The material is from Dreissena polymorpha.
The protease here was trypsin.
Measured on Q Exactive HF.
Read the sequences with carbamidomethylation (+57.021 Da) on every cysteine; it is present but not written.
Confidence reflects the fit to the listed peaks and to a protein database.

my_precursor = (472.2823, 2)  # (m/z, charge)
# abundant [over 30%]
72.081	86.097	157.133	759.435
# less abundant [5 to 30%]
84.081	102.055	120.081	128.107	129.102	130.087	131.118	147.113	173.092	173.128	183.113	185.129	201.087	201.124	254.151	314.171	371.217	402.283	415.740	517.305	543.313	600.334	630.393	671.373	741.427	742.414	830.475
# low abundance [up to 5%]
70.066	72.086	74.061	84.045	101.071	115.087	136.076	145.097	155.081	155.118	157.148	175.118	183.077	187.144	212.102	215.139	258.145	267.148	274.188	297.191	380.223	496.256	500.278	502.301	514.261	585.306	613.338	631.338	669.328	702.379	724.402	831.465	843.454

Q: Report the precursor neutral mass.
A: From (m/z − 1.00728) × 2 we get 942.550 Da.

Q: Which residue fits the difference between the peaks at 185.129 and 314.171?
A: A residue mass of 129.043, that of glutamate (E), matches the observed gap of 129.042.

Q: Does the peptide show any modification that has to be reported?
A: None to report.

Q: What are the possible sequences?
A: LAEIDRVK, confident, 98%

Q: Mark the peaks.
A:
72.081  imm. V
84.045  imm. E-H2O
84.081  imm. K-NH3
86.097  imm. L/I
102.055  imm. E
129.102  y1-H2O
130.087  y1-NH3
147.113  y1
157.133  a2
173.092  AE-CO internal
183.077  AE-H2O internal
185.129  b2
201.087  AE internal
314.171  b3
371.217  y6-H2O++
380.223  y6++
402.283  y3
415.740  y7++
500.278  y4-NH3
514.261  EIDR internal
517.305  y4
630.393  y5
741.427  y6-H2O
742.414  y6-NH3
759.435  y6
830.475  y7
Probable co-eluting peptide: VTAAGPGLEK/2 at m/z 471.77, with b2 201.124, y5 543.313, y6 600.334, y7 671.373, y9 843.454